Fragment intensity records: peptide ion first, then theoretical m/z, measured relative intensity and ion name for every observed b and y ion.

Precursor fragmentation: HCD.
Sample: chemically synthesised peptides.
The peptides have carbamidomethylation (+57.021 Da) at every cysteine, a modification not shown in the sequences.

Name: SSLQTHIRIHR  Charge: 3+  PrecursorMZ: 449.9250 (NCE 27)
175.071 12.8 [b2]
175.119 14.4 [y1]
288.155 1.8 [b3]
291.185 2.3 [y4++]
347.727 4.3 [y5++]
416.257 8.2 [y6++]
425.262 0.7 [y3]
462.257 0.7 [b8++]
466.780 51.4 [y7++]
530.810 100.0 [y8++]
587.352 93.5 [y9++]
630.868 26.2 [y10++]

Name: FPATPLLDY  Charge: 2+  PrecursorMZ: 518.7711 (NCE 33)
182.081 100.0 [y1]
297.108 40.6 [y2]
316.166 7.1 [b3]
417.213 27.1 [b4]
627.350 32.6 [b6]
740.434 9.2 [b7]
855.461 9.7 [b8]

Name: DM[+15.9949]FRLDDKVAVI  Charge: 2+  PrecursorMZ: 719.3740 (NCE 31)
132.102 8.0 [y1]
231.170 28.3 [y2]
263.070 14.6 [b2]
519.240 15.0 [b8++]
566.239 12.1 [b4]
568.774 75.8 [b9++]
604.292 100.0 [b10++]
653.827 57.2 [b11++]
794.350 21.5 [b6]
909.377 34.2 [b7]
1037.472 19.6 [b8]
1136.541 13.2 [b9]
1207.578 14.1 [b10]

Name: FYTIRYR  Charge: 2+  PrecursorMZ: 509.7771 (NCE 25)
175.119 100.0 [y1]
304.187 7.2 [y4++]
311.139 83.9 [b2]
338.182 34.7 [y2]
354.711 40.3 [y5++]
412.187 27.2 [b3]
436.243 36.1 [y6++]
494.283 12.8 [y3]
607.367 18.9 [y4]
681.372 40.1 [b5]
708.415 89.1 [y5]
844.435 64.1 [b6]
871.478 16.2 [y6]